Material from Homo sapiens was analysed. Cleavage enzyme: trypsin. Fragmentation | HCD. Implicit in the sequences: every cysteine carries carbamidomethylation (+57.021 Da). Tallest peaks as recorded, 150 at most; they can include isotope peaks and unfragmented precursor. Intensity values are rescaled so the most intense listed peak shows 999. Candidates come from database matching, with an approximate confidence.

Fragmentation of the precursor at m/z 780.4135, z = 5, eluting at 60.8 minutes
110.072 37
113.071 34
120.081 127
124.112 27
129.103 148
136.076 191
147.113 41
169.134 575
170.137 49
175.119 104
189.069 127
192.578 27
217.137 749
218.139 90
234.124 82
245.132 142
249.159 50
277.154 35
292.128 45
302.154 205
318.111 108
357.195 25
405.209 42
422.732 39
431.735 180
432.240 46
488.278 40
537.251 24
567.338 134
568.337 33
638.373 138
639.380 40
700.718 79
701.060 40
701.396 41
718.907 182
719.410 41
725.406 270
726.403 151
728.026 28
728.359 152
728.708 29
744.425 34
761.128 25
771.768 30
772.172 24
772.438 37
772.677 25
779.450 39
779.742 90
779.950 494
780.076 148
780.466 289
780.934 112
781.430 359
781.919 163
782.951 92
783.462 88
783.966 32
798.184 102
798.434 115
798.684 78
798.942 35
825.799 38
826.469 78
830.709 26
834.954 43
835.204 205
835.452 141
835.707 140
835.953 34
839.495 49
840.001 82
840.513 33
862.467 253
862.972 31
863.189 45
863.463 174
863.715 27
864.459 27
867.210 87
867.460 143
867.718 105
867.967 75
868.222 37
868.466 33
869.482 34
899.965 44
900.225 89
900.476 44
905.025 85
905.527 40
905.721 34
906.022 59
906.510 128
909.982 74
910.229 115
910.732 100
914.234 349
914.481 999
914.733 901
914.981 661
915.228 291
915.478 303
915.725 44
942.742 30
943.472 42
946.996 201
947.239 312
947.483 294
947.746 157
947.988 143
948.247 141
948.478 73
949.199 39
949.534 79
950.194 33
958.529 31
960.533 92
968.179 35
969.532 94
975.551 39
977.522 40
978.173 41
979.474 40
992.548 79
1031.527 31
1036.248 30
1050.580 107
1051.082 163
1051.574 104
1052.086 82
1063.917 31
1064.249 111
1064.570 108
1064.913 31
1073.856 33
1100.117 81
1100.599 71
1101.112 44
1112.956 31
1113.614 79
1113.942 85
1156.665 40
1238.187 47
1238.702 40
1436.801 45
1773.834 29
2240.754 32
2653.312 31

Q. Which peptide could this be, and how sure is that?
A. IMGMEFSEEKIQYLVYQMLKGLKYIHSAGVVHR, very strong

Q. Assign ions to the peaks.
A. 175.119 = y1; 567.338 = y5; 638.373 = y6; 725.406 = y7; 862.467 = y8; 431.735 = y8++; 975.551 = y9; 488.278 = y9++; 1436.801 = y13; 718.907 = y13++; 782.951 = y14++; 839.495 = y15++; 905.025 = y16++; 1050.580 = y18++; 700.718 = y18+++; 1100.117 = y19++; 1156.665 = y20++; 1238.187 = y21++; 825.799 = y21+++; 1063.917 = y27+++; 1112.956 = y28+++; 245.132 = b2; 302.154 = b3; 422.732 = y8-H2O++; 958.529 = y9-NH3; 960.533 = y17-NH3++; 217.137 = a2; 318.111 = int GME; 110.072 = immonium H; 120.081 = immonium F; 136.076 = immonium Y; 218.139 = a2 M+1; 432.240 = y8++ M+1; 568.337 = y5 M+1; 639.380 = y6 M+1; 719.410 = y13++ M+1; 726.403 = y7 M+1; 840.001 = y15++ M+1; 863.463 = y8 M+1; 864.459 = y8 M+2; 905.527 = y16++ M+1; 906.022 = y16++ M+2; 1051.082 = y18++ M+1; 1064.249 = y27+++ M+1

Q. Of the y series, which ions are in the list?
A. y1, y5, y6, y7, y8, y9, y13, y14, y15, y16, y18, y19, y20, y21, y27 and y28.